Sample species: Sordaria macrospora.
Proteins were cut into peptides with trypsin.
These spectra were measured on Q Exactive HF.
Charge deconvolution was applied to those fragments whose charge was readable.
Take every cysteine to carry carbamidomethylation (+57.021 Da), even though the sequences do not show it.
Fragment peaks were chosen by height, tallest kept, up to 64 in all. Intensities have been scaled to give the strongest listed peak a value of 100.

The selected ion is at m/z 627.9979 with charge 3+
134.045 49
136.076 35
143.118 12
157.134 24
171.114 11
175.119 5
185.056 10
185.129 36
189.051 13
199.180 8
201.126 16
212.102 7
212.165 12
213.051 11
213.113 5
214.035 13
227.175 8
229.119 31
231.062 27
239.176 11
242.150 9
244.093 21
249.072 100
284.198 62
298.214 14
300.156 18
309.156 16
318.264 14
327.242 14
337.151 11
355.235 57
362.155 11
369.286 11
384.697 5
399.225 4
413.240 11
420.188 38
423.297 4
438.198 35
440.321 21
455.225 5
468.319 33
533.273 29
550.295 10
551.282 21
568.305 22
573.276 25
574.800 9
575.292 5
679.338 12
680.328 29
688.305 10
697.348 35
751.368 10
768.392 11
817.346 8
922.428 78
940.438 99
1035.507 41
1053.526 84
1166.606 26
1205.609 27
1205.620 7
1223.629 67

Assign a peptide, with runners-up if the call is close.
1. QPGATLEAGDILGILALDD	near certain

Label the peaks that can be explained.
y2 = 249.07, b10 = 940.44, b11 = 1053.53, b10-H2O = 922.43, b13 = 1223.63, ILG internal = 284.20, GILA internal = 355.24, y1 = 134.05, b11-H2O = 1035.51, LA internal = 185.13, b5-NH3 = 438.20, b7 = 697.35, DI internal = 229.12, b7-NH3 = 680.33, y2-H2O = 231.06, b12 = 1166.61, LA-CO internal = 157.13, b6 = 568.31, AGD internal = 244.09, b6-NH3 = 551.28, ALD internal = 300.16, DI-CO internal = 201.13, ILA internal = 298.21, b7-H2O = 679.34, LG-CO internal = 143.12, y3 = 362.16, b4-NH3 = 337.15, b8 = 768.39, LALD internal = 413.24, LG internal = 171.11, b6-H2O = 550.30, b8-NH3 = 751.37, IL internal = 227.18, IL-CO internal = 199.18, b13-H2O = 1205.62, b5 = 455.23, GDIL internal = 399.23

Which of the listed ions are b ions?
b5, b6, b7, b8, b10, b11, b12 and b13.

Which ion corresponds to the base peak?
m/z 249.072 is identified as y2, representing the last 2 residues (DD), charge 1+.

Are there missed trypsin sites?
No, none.

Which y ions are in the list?
y1, y2 and y3.